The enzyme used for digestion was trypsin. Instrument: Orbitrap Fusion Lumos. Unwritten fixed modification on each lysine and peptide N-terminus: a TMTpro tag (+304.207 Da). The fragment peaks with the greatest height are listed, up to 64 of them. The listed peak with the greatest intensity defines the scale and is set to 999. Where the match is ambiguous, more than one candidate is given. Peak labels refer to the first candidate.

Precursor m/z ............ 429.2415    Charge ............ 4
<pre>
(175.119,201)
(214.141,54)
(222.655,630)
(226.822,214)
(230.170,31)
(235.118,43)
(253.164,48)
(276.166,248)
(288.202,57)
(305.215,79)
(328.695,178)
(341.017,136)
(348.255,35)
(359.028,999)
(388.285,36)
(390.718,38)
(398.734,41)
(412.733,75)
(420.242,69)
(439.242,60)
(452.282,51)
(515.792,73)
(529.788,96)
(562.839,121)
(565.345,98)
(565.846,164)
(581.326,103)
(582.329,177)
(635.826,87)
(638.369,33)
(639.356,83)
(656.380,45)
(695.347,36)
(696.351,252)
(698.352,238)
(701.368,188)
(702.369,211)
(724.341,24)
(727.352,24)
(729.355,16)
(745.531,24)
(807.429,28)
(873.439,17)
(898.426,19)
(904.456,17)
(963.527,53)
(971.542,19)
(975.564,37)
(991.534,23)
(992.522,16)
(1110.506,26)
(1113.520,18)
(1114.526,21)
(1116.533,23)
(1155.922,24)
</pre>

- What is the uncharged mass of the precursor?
  First m/z − 1.00728, then × 4: 1712.937 Da.

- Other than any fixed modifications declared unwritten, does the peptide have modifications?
  The answer is no.

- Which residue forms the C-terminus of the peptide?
  It is arginine (R).

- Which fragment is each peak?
  y3++ 222.655
y1+ 175.119
y5++ 328.695
b6++ 529.788
b8++ 635.826
y5-NH3+ 639.356
cleaved tag 305.215
b4++ 412.733
b1+ 420.242
y3-NH3++ 214.141
y5+ 656.380
y5-H2O+ 638.369
b4-NH3+ 807.429
y8+ 991.534

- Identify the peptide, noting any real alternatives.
  DRFTPHPDLRR [0.99]

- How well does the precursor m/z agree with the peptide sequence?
  Computed m/z 429.2422, giving -1.5 ppm error.